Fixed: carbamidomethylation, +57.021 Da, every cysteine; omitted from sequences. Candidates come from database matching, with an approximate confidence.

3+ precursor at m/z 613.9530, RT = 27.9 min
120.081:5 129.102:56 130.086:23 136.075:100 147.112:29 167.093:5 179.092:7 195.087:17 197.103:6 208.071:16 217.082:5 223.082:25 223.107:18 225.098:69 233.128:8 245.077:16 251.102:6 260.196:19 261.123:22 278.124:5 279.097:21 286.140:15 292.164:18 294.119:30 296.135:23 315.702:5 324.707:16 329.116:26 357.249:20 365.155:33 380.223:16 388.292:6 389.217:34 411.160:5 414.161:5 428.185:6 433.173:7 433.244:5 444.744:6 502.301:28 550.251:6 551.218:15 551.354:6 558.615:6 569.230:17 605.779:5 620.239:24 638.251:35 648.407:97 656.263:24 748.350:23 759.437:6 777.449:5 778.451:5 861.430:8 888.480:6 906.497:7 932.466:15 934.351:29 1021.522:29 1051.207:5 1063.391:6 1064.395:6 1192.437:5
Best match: SHADGTSYDEEPYKIK
Conf.: high
Calculated monoisotopic mass: 1838.8323 Da
Explained intensity: 72%
Cleavages seen: 13 of 15
Source protein: Dolichyl-diphosphooligosaccharide--protein glycosyltransferase subunit WBP1 (WBP1, P33767)
Location: 272-287
Organism: Saccharomyces cerevisiae
Measured neutral mass: 1838.837 Da
Peptide ends: one end was not made by the enzyme
Order not fixed by the main ion series: S1-H2, G5-T6
Peak identities:
| m/z | ion |
|---|---|
| 136.075 | imm. Y |
| 648.407 | y5+ |
| 225.098 | b2+ |
| 129.102 | y1-H2O+ |
| 638.251 | b7-H2O+ |
| 389.217 | internal PYK |
| 147.112 | y1+ |
| 1021.522 | y8+ |
| 934.351 | b9+ |
| 502.301 | internal PYKI |
| 656.263 | b7+ |
| 130.086 | y1-NH3+ |
| 296.135 | b3+ |
| 261.123 | internal PY |
| 279.097 | internal YD |
| 260.196 | y2+ |
| 223.107 | internal SY-CO |
| 292.164 | internal YK |
| 569.230 | b6+ |
| 245.077 | internal DE |
| 380.223 | y6-H2O++ |
| 324.707 | y5++ |
| 551.218 | b6-H2O+ |
| 233.128 | internal PY-CO |
| 906.497 | y7+ |
| 444.744 | y7-H2O++ |
| 759.437 | y6-H2O+ |
| 888.480 | y7-H2O+ |
| 197.103 | a2+ |
| 251.102 | internal SY |
| 388.292 | y3+ |
| 551.354 | y4+ |
| 1064.395 | b10+ 13C |
| 1063.391 | b10+ |
| 217.082 | internal DE-CO |
| 411.160 | b4+ |
| 1192.437 | b11+ |
| 777.449 | y6+ |
| 278.124 | b3-H2O+ |

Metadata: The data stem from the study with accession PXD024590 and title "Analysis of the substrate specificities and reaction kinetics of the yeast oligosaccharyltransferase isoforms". The sample comes from Saccharomyces cerevisiae. Recorded for this sample: strain: BY4742 derivative; material: purified oligosaccharyltransferase complex; genotype: OST3 complex only (ost6 deletion, OST3 overexpression, OST4-1D4 tag); extract: tryptic peptides, EndoH deglycosylated. The digesting enzyme was trypsin. Fragmentation by HCD; spectra measured on Q Exactive.